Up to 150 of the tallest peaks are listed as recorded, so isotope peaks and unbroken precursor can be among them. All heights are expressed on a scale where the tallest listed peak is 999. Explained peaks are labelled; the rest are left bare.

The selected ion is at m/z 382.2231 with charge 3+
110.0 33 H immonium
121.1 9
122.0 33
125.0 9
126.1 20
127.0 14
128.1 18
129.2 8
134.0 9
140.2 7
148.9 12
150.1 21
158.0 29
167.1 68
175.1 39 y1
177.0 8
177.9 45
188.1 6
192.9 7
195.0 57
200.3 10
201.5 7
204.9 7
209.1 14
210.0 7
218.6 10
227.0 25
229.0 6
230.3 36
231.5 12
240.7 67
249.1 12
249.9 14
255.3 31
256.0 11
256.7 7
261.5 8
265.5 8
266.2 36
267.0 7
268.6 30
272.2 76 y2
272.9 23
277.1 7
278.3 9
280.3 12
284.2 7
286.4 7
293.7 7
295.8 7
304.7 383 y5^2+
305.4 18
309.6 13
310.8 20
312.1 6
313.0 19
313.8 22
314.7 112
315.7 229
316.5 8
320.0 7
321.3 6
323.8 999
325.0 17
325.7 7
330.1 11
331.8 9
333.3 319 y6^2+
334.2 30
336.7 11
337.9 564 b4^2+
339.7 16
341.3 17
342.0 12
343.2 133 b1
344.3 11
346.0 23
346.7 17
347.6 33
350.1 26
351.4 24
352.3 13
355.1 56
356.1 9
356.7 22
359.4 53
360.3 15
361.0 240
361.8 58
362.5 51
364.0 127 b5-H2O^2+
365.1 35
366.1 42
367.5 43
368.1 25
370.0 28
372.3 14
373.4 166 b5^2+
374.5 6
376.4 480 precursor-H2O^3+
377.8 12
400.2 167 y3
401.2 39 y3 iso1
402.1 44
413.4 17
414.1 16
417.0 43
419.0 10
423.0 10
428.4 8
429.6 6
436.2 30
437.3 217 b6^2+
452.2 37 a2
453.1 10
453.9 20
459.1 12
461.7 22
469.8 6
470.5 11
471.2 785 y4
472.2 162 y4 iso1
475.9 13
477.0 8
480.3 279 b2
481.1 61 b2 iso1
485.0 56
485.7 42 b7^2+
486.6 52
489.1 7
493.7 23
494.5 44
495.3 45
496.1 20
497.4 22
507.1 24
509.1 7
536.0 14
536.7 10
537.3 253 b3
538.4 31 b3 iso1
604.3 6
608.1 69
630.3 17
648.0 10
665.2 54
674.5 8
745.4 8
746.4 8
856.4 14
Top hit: (tmt)-LHGHAQPR (99%)
Elemental formula: C47[13C]4H82N17[15N]O12; Calculated mass: 1143.6464 Da; Precursor mass error: +0.9 ppm; Species: Paratrimastix pyriformis; Neutral mass: 1143.647 Da

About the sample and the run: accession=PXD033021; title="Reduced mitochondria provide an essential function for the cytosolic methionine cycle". The analysed material came from Paratrimastix pyriformis. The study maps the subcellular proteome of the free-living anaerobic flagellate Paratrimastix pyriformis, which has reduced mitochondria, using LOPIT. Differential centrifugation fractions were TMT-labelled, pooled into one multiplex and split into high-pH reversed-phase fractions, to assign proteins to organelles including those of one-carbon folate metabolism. Recorded for this sample: material: cells; tmt channels: differential centrifugation subcellular fractions (LOPIT). The digest was prepared with trypsin. MS instrument: Orbitrap Fusion | fragmentation: CID. Low-resolution MS/MS; allow 0.5 m/z on fragment masses.